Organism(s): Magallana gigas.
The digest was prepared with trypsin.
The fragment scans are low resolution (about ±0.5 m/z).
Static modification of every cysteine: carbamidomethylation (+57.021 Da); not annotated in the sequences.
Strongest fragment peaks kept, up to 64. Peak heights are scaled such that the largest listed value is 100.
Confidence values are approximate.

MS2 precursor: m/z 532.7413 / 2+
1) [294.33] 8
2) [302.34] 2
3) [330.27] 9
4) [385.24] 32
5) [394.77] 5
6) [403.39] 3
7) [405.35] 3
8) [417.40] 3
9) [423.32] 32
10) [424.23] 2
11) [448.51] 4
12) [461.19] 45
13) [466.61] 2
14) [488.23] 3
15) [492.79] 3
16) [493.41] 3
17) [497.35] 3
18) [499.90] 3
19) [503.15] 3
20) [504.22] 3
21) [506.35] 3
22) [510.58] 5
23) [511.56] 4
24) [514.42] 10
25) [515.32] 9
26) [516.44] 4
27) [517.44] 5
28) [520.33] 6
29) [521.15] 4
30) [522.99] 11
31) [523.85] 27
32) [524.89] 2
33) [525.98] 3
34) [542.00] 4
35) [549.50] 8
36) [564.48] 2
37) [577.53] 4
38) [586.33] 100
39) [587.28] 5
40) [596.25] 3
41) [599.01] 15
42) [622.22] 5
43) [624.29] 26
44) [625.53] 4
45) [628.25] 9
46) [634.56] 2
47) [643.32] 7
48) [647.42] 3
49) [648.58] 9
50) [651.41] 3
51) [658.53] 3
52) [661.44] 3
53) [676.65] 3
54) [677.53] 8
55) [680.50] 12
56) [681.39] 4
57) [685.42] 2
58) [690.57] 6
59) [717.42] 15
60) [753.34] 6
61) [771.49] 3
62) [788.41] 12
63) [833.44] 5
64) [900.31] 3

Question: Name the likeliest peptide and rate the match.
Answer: EFAMYEFK
Match confidence: 99%

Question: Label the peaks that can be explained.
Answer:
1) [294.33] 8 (y2)
2) [302.34] 2 (unknown)
3) [330.27] 9 (b3-H2O)
4) [385.24] 32 (unknown)
5) [394.77] 5 (unknown)
6) [403.39] 3 (unknown)
7) [405.35] 3 (unknown)
8) [417.40] 3 (unknown)
9) [423.32] 32 (y3)
10) [424.23] 2 (y3 M+1)
11) [448.51] 4 (unknown)
12) [461.19] 45 (b4-H2O)
13) [466.61] 2 (unknown)
14) [488.23] 3 (unknown)
15) [492.79] 3 (unknown)
16) [493.41] 3 (unknown)
17) [497.35] 3 (unknown)
18) [499.90] 3 (unknown)
19) [503.15] 3 (unknown)
20) [504.22] 3 (unknown)
21) [506.35] 3 (unknown)
22) [510.58] 5 (unknown)
23) [511.56] 4 (unknown)
24) [514.42] 10 (unknown)
25) [515.32] 9 (unknown)
26) [516.44] 4 (unknown)
27) [517.44] 5 (unknown)
28) [520.33] 6 (unknown)
29) [521.15] 4 (unknown)
30) [522.99] 11 (unknown)
31) [523.85] 27 (precursor-H2O²⁺)
32) [524.89] 2 (unknown)
33) [525.98] 3 (unknown)
34) [542.00] 4 (unknown)
35) [549.50] 8 (unknown)
36) [564.48] 2 (unknown)
37) [577.53] 4 (unknown)
38) [586.33] 100 (y4)
39) [587.28] 5 (y4 M+1)
40) [596.25] 3 (unknown)
41) [599.01] 15 (unknown)
42) [622.22] 5 (unknown)
43) [624.29] 26 (b5-H2O)
44) [625.53] 4 (unknown)
45) [628.25] 9 (unknown)
46) [634.56] 2 (unknown)
47) [643.32] 7 (unknown)
48) [647.42] 3 (unknown)
49) [648.58] 9 (unknown)
50) [651.41] 3 (unknown)
51) [658.53] 3 (unknown)
52) [661.44] 3 (unknown)
53) [676.65] 3 (unknown)
54) [677.53] 8 (unknown)
55) [680.50] 12 (unknown)
56) [681.39] 4 (unknown)
57) [685.42] 2 (unknown)
58) [690.57] 6 (unknown)
59) [717.42] 15 (y5)
60) [753.34] 6 (b6-H2O)
61) [771.49] 3 (unknown)
62) [788.41] 12 (y6)
63) [833.44] 5 (unknown)
64) [900.31] 3 (unknown)

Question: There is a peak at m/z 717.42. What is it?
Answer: That peak, m/z 717.42, is y5: the last 5 residues (MYEFK), charge 1+.